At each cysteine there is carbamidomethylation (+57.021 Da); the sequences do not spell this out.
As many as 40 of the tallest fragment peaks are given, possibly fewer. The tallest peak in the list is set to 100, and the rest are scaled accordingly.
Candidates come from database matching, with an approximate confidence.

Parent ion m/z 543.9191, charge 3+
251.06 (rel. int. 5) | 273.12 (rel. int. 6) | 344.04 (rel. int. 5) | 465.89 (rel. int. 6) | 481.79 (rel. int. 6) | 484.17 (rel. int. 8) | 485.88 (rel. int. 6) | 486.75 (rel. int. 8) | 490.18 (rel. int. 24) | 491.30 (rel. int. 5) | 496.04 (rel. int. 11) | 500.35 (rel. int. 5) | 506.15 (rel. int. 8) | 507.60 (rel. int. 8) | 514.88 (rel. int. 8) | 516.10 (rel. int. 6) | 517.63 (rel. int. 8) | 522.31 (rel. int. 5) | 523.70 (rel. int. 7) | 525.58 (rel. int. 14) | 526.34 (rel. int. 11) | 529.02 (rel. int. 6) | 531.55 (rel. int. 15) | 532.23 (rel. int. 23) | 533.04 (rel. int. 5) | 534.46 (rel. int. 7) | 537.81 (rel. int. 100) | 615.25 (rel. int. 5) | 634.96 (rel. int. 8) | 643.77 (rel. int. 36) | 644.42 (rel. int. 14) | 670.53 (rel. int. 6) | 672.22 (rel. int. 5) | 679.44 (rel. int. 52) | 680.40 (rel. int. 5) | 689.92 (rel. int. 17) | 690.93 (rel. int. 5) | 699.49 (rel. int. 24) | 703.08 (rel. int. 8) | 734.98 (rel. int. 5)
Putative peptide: SGQAGEGHHTGDLAHR
Probability correct: 0.90
Elemental formula: C65H100N26O24
Precursor mass error: -3.0 ppm
Bond coverage: 4 of 15
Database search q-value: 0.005
Specificity: one end was not made by the enzyme
Order taken from the database: S1-Q3, G5-G7, H8-T10, G11-R16
Interpreted peaks:
251.06 (rel. int. 5) [?] | 273.12 (rel. int. 6) [b3] | 344.04 (rel. int. 5) [b4] | 465.89 (rel. int. 6) [?] | 481.79 (rel. int. 6) [b10^2+] | 484.17 (rel. int. 8) [?] | 485.88 (rel. int. 6) [?] | 486.75 (rel. int. 8) [?] | 490.18 (rel. int. 24) [?] | 491.30 (rel. int. 5) [?] | 496.04 (rel. int. 11) [y14^3+ or y4] | 500.35 (rel. int. 5) [?] | 506.15 (rel. int. 8) [?] | 507.60 (rel. int. 8) [?] | 514.88 (rel. int. 8) [?] | 516.10 (rel. int. 6) [?] | 517.63 (rel. int. 8) [?] | 522.31 (rel. int. 5) [y9^2+] | 523.70 (rel. int. 7) [?] | 525.58 (rel. int. 14) [?] | 526.34 (rel. int. 11) [?] | 529.02 (rel. int. 6) [?] | 531.55 (rel. int. 15) [?] | 532.23 (rel. int. 23) [?] | 533.04 (rel. int. 5) [?] | 534.46 (rel. int. 7) [?] | 537.81 (rel. int. 100) [prec-H2O^3+] | 615.25 (rel. int. 5) [?] | 634.96 (rel. int. 8) [y12-H2O^2+] | 643.77 (rel. int. 36) [y12^2+] | 644.42 (rel. int. 14) [?] | 670.53 (rel. int. 6) [?] | 672.22 (rel. int. 5) [?] | 679.44 (rel. int. 52) [y13^2+] | 680.40 (rel. int. 5) [?] | 689.92 (rel. int. 17) [?] | 690.93 (rel. int. 5) [?] | 699.49 (rel. int. 24) [?] | 703.08 (rel. int. 8) [?] | 734.98 (rel. int. 5) [?]

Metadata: MS instrument: Orbitrap Fusion ETD | fragmentation: CID. Expect fragment mass errors of up to 0.5 m/z. The sample consists of synthetic peptides.